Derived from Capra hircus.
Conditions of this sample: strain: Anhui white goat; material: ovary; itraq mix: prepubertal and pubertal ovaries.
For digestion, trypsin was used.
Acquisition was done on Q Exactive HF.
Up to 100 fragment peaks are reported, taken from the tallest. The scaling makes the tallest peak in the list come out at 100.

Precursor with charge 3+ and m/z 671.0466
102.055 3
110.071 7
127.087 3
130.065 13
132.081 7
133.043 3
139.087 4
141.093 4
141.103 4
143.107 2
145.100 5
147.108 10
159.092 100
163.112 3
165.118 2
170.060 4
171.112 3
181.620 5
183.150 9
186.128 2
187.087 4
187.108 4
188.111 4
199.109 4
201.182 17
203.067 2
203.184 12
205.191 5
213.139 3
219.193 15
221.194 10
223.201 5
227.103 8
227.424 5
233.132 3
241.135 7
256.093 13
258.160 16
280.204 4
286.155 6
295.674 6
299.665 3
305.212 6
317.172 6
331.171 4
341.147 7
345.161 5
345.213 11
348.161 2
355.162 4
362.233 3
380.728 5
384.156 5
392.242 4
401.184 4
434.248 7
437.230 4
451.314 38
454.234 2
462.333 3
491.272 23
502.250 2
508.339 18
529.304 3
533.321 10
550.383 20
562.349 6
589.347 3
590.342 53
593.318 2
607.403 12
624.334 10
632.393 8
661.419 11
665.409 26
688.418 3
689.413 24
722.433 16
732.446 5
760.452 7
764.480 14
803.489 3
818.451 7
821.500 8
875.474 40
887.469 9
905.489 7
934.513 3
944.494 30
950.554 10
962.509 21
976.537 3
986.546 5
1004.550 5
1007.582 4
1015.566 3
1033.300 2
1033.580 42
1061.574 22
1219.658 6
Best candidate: [iTRAQ8plex]-E[Carbamidomethyl]VVADSVWVDVK[iTRAQ8plex]
Confidence: 0.75
Precursor neutral mass: 2010.118 Da
Fragment matches: immonium W 159.092, b2 590.342, a7 1033.580, b5 875.474, y1 451.314, b6-H2O 944.494, y3 665.409, b3 689.413, b1 491.272, b7 1061.574, b6 962.509, y2 550.383, internal-VW-CO 258.160, y4 764.480, a3 661.419, y5 950.554, b4 760.452, a2 562.349, internal-VW 286.155, cleaved tag 305.212, internal-SV 187.108, a6 934.513, internal-VA 171.112, internal-DS 203.067